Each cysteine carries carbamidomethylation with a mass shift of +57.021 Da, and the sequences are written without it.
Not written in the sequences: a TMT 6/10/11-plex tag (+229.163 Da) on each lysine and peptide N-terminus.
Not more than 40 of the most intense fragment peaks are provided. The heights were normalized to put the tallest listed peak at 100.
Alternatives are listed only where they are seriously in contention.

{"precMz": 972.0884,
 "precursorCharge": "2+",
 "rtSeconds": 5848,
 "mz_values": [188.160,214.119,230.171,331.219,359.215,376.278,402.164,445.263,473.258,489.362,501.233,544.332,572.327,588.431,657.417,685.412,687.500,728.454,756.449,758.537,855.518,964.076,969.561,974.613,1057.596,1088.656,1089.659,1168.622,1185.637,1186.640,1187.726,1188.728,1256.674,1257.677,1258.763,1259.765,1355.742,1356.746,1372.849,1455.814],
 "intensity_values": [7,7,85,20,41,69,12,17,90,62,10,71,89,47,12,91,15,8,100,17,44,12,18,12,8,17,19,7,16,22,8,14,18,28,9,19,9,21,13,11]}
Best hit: ENVLAVNSEAVVLK (prob. 99%)
Chemical formula: C81[13C]8H153N19[15N]2O26
Precursor error: +6.1 ppm
Intensity explained: 87%
Cleavages seen: 12 of 13
Organism: Desulfitobacterium hafniense
Annotation: internal NV (214.119), intact tag (230.171), a1 (331.219), b1 (359.215), y1 (376.278), internal NSEA (402.164), a2 (445.263), b2 (473.258), y2 (489.362), a3 (544.332), b3 (572.327), y3 (588.431), a4 (657.417), b4 (685.412), y4 (687.500), a5 (728.454), b5 (756.449), y5 (758.537), b6 (855.518), b7 (969.561), y7 (974.613), y8 (1088.656), y8 isotope (1089.659), b9 (1185.637), b9 isotope (1186.640), y9 (1187.726), b10 (1256.674), y10 (1258.763), b11 (1355.742)

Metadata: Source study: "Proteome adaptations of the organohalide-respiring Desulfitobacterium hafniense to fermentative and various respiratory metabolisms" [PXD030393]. Organism(s): Desulfitobacterium hafniense DCB-2. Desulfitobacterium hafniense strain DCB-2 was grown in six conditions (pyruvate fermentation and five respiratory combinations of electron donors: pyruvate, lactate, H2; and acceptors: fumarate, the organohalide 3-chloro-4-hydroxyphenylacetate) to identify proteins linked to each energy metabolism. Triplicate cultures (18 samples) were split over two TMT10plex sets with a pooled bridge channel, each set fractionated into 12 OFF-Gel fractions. Sample details: strain: DCB-2; material: cells; extract: OFF-Gel peptide fraction; fraction: 02. Digestion was done with trypsin. Instrument used: Orbitrap Fusion Lumos. Fragmentation used: HCD.